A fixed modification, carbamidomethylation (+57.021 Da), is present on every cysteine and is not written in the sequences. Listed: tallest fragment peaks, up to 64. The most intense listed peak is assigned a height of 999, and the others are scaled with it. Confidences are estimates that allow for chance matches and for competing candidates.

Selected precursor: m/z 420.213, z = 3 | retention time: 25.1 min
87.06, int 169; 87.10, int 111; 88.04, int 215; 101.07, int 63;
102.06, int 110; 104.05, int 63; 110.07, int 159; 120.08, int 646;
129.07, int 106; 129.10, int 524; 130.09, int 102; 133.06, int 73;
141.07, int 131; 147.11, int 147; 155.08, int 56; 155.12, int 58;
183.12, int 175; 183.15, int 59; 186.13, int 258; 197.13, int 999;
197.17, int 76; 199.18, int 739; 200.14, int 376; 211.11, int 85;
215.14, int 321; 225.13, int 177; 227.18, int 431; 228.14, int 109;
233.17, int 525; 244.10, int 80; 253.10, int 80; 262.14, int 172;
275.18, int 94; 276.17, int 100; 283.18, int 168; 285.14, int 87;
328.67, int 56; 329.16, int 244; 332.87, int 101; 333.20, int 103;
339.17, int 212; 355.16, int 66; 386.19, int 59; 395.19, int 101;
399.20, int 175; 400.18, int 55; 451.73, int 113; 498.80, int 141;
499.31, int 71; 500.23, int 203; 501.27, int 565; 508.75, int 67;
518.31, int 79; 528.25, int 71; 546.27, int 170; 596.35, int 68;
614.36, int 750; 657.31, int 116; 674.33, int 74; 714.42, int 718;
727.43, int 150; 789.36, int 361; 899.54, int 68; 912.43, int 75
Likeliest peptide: ELNLDQFHDK (prob. 99%)
PTMs: none
Chemical formula: C55H83N15O19
Share of listed intensity explained: 37%
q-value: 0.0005
Organism: Homo sapiens
Neutral mass: 1257.617 Da
Residues whose order the peaks leave open: E1-L2
Marked peaks:
87.06, int 169 [immonium N]; 87.10, int 111 [unknown]; 88.04, int 215 [immonium D]; 101.07, int 63 [immonium Q];
102.06, int 110 [a1]; 104.05, int 63 [unknown]; 110.07, int 159 [immonium H]; 120.08, int 646 [immonium F];
129.07, int 106 [unknown]; 129.10, int 524 [y1-H2O]; 130.09, int 102 [y1-NH3]; 133.06, int 73 [unknown];
141.07, int 131 [unknown]; 147.11, int 147 [y1]; 155.08, int 56 [unknown]; 155.12, int 58 [unknown];
183.12, int 175 [unknown]; 183.15, int 59 [unknown]; 186.13, int 258 [unknown]; 197.13, int 999 [unknown];
197.17, int 76 [unknown]; 199.18, int 739 [unknown]; 200.14, int 376 [unknown]; 211.11, int 85 [unknown];
215.14, int 321 [a2]; 225.13, int 177 [b2-H2O]; 227.18, int 431 [unknown]; 228.14, int 109 [unknown];
233.17, int 525 [unknown]; 244.10, int 80 [unknown]; 253.10, int 80 [unknown]; 262.14, int 172 [y2];
275.18, int 94 [unknown]; 276.17, int 100 [unknown]; 283.18, int 168 [unknown]; 285.14, int 87 [unknown];
328.67, int 56 [y5-H2O^2]; 329.16, int 244 [y5-NH3^2]; 332.87, int 101 [unknown]; 333.20, int 103 [unknown];
339.17, int 212 [b3-H2O]; 355.16, int 66 [unknown]; 386.19, int 59 [y6-H2O^2]; 395.19, int 101 [y6^2];
399.20, int 175 [y3]; 400.18, int 55 [unknown]; 451.73, int 113 [y7^2]; 498.80, int 141 [unknown];
499.31, int 71 [unknown]; 500.23, int 203 [y8-NH3^2]; 501.27, int 565 [unknown]; 508.75, int 67 [y8^2];
518.31, int 79 [unknown]; 528.25, int 71 [unknown]; 546.27, int 170 [y4]; 596.35, int 68 [unknown];
614.36, int 750 [unknown]; 657.31, int 116 [y5-NH3]; 674.33, int 74 [y5]; 714.42, int 718 [unknown];
727.43, int 150 [unknown]; 789.36, int 361 [y6]; 899.54, int 68 [unknown]; 912.43, int 75 [unknown]

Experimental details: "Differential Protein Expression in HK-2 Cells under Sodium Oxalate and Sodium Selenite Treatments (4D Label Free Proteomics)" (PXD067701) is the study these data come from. Species: Homo sapiens. Sample conditions: strain: HK-2; material: cells. Digestion of the proteins employed trypsin. Mass spectrometer Q Exactive, fragmentation HCD.